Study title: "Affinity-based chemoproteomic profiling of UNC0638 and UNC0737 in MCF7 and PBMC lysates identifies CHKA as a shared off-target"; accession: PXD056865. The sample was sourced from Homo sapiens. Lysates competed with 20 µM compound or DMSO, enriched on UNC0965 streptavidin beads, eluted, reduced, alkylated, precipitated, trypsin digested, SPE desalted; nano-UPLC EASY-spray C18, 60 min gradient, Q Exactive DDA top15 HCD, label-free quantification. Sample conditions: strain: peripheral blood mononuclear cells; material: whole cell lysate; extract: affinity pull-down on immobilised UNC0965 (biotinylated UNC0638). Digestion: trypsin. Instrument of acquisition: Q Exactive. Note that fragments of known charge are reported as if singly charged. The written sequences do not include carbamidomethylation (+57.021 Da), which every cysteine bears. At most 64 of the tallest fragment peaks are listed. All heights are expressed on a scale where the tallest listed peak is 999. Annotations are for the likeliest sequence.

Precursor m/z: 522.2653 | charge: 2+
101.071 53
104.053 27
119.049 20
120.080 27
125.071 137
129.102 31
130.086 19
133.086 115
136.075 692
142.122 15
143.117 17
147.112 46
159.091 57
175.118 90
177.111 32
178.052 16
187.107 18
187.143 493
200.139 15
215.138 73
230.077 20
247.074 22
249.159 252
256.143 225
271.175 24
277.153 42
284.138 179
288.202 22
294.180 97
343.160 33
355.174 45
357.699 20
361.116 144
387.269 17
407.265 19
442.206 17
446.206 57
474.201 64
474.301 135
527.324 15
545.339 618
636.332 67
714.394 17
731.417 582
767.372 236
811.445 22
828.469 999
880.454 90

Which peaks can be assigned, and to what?
147.112 [y1]; 294.180 [y2]; 407.265 [y3]; 636.332 [y5]; 767.372 [y6]; 880.454 [y7]; 277.153 [b2]; 129.102 [y1-H2O]; 130.086 [y1-NH3]; 249.159 [a2]; 343.160 [internal DNL]; 361.116 [internal MDN]; 474.201 [internal LMDN]; 104.053 [immonium M]; 120.080 [immonium F]; 136.075 [immonium Y]

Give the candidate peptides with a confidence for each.
1) YLMDNLFK (confident, 99%)